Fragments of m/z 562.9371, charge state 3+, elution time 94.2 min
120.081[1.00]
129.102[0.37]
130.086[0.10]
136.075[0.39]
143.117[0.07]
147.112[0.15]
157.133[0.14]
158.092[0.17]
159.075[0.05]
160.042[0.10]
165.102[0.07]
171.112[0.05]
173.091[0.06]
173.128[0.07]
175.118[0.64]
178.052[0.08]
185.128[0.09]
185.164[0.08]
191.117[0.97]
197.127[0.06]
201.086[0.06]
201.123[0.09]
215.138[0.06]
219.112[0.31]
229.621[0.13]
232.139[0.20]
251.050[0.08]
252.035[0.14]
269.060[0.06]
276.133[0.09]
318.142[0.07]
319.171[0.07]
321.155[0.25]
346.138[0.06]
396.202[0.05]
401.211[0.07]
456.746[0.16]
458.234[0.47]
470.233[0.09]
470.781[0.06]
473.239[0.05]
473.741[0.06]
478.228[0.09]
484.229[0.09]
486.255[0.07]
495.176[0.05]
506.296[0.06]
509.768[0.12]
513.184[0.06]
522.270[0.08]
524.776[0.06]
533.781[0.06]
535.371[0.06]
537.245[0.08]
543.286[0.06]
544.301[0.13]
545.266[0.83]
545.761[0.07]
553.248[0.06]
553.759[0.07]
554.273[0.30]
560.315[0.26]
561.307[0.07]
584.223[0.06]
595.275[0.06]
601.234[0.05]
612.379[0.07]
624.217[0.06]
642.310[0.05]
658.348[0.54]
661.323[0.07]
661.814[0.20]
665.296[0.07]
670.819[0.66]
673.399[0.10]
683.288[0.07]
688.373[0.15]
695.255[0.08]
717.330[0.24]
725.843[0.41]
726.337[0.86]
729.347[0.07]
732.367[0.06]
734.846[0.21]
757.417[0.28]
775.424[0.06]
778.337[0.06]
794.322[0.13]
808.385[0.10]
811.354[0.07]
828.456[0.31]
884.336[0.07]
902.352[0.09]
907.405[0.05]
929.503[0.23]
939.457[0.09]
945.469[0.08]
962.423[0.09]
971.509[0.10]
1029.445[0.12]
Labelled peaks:
mz,ion
120.08,imm. F
143.12,AV-CO internal
158.09,y1-NH3
171.11,AV internal
173.09,TA internal
173.13,IS-CO internal
175.12,y1
191.12,a2
201.12,IS internal
219.11,b2
229.62,y4^2
232.14,y2
276.13,FQ internal
458.23,y4
524.78,y10-H2O^2
533.78,y10^2
545.27,y5
642.31,y12^2
658.35,y6
661.81,y13-H2O^2
670.82,y13^2
725.84,y14-H2O^2
726.34,y14-NH3^2
734.85,y14^2
757.42,y7
808.39,y15^2
828.46,y8
929.50,y9
1029.45,b10
Match: AFQGGC[Carbamidomethyl]HTAVISPEGR
Posterior probability: 99%
Other contenders: n/a
Mods: carbamidomethylation on C6 | Chemical formula: C71H111N23O23S | Calculated mass: 1685.7944 Da | Matched intensity: 57% | Bond coverage: 13 of 15 | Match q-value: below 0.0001 | Measured neutral mass: 1685.789 Da | Order not shown by the fragments: G5-C6, P13-E14

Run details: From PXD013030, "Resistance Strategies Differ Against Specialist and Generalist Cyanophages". The sample: organism: Synechococcus; treatment: cyanophage infection. Proteolysis: trypsin. Acquisition details: instrument Q Exactive, fragmentation HCD.